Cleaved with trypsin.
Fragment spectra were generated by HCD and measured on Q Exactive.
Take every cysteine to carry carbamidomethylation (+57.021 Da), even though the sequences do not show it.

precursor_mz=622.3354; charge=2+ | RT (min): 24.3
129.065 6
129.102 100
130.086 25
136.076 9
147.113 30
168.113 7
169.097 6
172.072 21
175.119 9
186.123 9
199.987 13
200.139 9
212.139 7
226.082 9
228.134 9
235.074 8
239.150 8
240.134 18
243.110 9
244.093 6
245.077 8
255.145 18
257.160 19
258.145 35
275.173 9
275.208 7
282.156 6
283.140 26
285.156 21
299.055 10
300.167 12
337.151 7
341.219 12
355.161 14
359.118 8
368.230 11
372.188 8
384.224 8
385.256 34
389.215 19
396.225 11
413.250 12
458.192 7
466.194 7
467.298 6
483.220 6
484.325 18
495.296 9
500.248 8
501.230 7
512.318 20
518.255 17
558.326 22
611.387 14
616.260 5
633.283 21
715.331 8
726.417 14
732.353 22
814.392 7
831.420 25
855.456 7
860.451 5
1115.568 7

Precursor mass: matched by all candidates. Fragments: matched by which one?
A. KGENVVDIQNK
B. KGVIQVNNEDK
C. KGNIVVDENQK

Chosen: C (KGNIVVDENQK).

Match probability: 0.99
Fragment assignments:
- y1-H2O, 129.102
- y1-NH3, 130.086
- y1, 147.113
- b2-H2O, 168.113
- b2-NH3, 169.097
- int. GN, 172.072
- b2, 186.123
- int. NI-CO, 200.139
- int. EN-H2O, 226.082
- int. NI, 228.134
- int. NQ, 243.110
- int. EN, 244.093
- int. DE, 245.077
- y2-H2O, 257.160
- y2-NH3, 258.145
- y2, 275.173
- b3-H2O, 282.156
- b3-NH3, 283.140
- int. GNI, 285.156
- b3, 300.167
- int. DEN, 359.118
- y3-NH3, 372.188
- int. GNIV, 384.224
- a4, 385.256
- y3, 389.215
- b4-NH3, 396.225
- b4, 413.250
- a5, 484.325
- b5-NH3, 495.296
- y4-H2O, 500.248
- y4-NH3, 501.230
- b5, 512.318
- y4, 518.255
- b6, 611.387
- y5-NH3, 616.260
- y5, 633.283
- y6-NH3, 715.331
- b7, 726.417
- y6, 732.353
- y7-NH3, 814.392
- y7, 831.420
- b8, 855.456
- y10, 1115.568